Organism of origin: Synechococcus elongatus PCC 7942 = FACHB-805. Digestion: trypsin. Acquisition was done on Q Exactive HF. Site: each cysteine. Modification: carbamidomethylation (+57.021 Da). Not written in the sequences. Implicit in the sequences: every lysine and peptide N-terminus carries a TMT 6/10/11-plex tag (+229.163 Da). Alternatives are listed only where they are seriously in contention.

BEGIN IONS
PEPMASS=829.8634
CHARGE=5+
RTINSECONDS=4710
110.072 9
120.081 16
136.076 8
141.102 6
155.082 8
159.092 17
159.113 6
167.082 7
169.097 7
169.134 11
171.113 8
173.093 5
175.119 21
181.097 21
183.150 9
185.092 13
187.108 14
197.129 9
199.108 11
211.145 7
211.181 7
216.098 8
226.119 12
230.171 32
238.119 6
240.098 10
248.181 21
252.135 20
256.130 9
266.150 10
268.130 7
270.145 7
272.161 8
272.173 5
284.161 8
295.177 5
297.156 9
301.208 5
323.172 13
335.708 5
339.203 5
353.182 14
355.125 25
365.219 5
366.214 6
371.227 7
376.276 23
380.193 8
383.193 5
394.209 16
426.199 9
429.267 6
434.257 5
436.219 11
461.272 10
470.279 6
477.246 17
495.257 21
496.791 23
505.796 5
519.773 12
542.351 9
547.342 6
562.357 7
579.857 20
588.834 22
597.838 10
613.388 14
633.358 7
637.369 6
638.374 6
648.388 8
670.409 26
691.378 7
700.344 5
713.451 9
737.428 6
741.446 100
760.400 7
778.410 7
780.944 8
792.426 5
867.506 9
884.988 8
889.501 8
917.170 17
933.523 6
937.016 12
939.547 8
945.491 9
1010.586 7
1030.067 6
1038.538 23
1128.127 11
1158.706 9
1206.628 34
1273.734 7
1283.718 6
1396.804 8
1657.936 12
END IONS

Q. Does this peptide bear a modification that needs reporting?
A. Negative.

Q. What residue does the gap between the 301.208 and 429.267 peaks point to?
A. Difference 128.059, in line with glutamine (Q) (residue mass 128.059).

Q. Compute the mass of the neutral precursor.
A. 4144.281 Da, the result of (m/z minus 1.00728) times 5.

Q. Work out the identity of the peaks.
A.
- y(1), 175.12
- y(8), 1158.71
- y(8)^2+, 579.86
- y(9), 1273.73
- y(9)^2+, 637.37
- y(11)^2+, 737.43
- y(12)^2+, 780.94
- y(13), 1657.94
- y(15)^2+, 937.02
- y(17)^2+, 1030.07
- y(19)^2+, 1128.13
- y(25)^3+, 917.17
- b(1), 301.21
- b(2), 429.27
- b(3), 542.35
- b(4), 613.39
- b(5), 670.41
- b(6), 741.45
- b(8), 939.55
- b(9), 1010.59
- b(12), 1283.72
- b(13), 1396.80
- y(14)-NH3^2+, 884.99
- a(6), 713.45
- internal GAP, 226.12
- internal PPG, 252.14
- internal PVS-H2O, 266.15
- internal APT, 270.15
- internal PVS, 284.16
- internal AGAP, 297.16
- internal PPGA, 323.17
- internal LPPG, 365.22
- internal PPGAA, 394.21
- internal PPGAAT, 495.26
- whole tag, 230.17

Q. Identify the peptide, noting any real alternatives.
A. AQLAGAPTATTALPPGAATPVSVSQPSTVDAELEALKR
Confidence: almost certain, 99%

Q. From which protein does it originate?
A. Membrane-associated 30 kD protein-like (Synpcc7942_0794, Q31Q43), residues 215 to 252.

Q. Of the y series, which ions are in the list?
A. y1, y8, y9, y11, y12, y13, y15, y17, y19 and y25.

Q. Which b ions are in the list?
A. b1, b2, b3, b4, b5, b6, b8, b9, b12 and b13.

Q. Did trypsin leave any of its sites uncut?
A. The count is 1, after K37.